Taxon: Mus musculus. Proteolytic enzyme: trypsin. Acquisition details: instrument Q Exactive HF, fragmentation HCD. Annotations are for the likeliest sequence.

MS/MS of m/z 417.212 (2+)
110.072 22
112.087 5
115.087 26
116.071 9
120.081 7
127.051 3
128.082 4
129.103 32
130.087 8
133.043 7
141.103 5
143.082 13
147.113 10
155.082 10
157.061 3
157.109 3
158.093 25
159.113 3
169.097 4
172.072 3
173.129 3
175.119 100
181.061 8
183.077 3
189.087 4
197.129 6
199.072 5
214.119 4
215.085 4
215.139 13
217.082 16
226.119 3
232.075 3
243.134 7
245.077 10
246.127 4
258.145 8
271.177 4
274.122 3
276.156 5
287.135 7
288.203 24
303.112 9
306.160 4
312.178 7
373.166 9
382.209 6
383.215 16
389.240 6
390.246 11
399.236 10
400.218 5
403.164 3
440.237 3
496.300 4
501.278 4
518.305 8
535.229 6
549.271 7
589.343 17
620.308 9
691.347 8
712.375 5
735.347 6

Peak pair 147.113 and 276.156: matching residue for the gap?
Observed difference: 129.043. Matching residue: glutamate (E). Residue mass: 129.043.

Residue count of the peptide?
8 amino acid residues.

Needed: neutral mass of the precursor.
832.409 Da; that is (m/z − 1.00728) times 2.

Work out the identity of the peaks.
y1 at 147.113, y2 at 276.156, y3 at 389.240, y4 at 549.271, y5 at 620.308, y6 at 691.347, b2 at 143.082, b3 at 214.119, y1-H2O at 129.103, y1-NH3 at 130.087, y2-H2O at 258.145, a2 at 115.087, imm C(cam) at 133.043

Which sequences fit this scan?
AAAAC[+57.0215]LEK
P(correct): 0.90

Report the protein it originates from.
Protein unc-45 homolog A (Unc45a, Q99KD5), residues 923 to 930.

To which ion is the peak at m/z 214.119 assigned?
The peak at m/z 214.119 is b3: the first 3 residues (AAA), charge 1+.